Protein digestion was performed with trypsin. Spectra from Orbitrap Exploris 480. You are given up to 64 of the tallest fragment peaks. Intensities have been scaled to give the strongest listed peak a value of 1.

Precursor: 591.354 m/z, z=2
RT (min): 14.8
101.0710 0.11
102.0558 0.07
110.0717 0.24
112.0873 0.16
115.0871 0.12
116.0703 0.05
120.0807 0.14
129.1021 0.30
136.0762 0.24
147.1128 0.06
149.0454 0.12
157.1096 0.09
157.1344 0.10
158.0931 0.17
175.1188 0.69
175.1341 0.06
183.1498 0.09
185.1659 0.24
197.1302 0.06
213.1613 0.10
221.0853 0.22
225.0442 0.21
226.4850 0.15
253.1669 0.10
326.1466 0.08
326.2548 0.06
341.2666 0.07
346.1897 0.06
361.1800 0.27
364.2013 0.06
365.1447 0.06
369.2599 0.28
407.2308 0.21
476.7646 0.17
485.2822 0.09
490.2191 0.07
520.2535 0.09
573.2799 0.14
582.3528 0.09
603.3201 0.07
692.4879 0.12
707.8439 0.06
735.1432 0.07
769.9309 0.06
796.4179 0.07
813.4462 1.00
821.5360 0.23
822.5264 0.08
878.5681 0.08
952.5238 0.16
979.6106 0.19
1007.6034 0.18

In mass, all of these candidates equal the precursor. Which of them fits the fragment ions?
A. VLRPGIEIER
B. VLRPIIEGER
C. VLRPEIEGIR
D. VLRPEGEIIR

Pick B, VLRPIIEGER.

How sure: near certain
Assigned peaks:
813.4462  y(7)
175.1188  y(1)
369.2599  b(3)
361.1800  y(3)
185.1659  a(2)
821.5360  b(7)
407.2308  y(7)++
1007.6034  b(9)
158.0931  y(1)-NH3
476.7646  y(8)-NH3++
112.0873  imm. R-NH3
952.5238  y(8)-NH3
692.4879  b(6)
213.1613  b(2)
582.3528  parent-H2O++
485.2822  y(8)++
157.1096  y(1)-H2O
878.5681  b(8)
603.3201  y(5)
102.0558  imm. E
341.2666  a(3)
490.2191  y(4)
796.4179  y(7)-NH3